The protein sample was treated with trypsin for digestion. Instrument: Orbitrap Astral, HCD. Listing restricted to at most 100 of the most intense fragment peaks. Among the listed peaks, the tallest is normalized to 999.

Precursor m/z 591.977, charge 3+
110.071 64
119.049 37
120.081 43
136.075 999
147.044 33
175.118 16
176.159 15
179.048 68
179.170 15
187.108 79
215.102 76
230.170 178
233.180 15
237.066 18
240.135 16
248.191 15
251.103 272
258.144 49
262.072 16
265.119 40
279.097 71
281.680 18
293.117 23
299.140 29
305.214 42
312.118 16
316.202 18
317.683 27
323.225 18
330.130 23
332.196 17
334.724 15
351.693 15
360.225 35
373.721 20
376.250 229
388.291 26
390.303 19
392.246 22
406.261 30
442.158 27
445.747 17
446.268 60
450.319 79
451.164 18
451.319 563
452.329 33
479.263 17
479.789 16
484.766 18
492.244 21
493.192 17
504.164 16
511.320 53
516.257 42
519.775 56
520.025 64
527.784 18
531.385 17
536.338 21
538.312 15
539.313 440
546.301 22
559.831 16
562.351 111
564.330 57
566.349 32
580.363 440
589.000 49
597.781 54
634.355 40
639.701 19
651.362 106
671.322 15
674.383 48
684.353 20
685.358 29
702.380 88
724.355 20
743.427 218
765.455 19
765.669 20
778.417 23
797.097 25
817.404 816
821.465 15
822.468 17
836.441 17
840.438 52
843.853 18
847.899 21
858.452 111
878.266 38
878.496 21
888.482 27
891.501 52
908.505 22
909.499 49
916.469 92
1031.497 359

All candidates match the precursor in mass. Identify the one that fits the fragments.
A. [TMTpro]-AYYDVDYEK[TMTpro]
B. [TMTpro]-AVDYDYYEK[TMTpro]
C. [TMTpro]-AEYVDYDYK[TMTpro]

The answer is [TMTpro]-AYYDVDYEK[TMTpro], option A. b and y ion matches: 11 for A, 5 for B and 2 for C.

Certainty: confident
Interpreted peaks:
- 136.075: Imm-Y
- 817.404: b4+
- 451.319: y1+
- 580.363: y2+
- 539.313: b2+
- 1031.497: b6+
- 251.103: YD-CO internal
- 376.250: b1+
- 743.427: y3+
- 562.351: y2-H2O+
- 858.452: y4+
- 916.469: b5+
- 702.380: b3+
- 187.108: DV-CO internal
- 215.102: DV internal
- 279.097: YD internal
- 511.320: a2+
- 840.438: y4-H2O+
- 674.383: a3+
- 305.214: intact tag
- 888.482: a5+
- 442.158: YYD internal
- 330.130: DVD internal
- 281.680: y2-H2O++
- 479.263: y5++
- 493.192: YDVD internal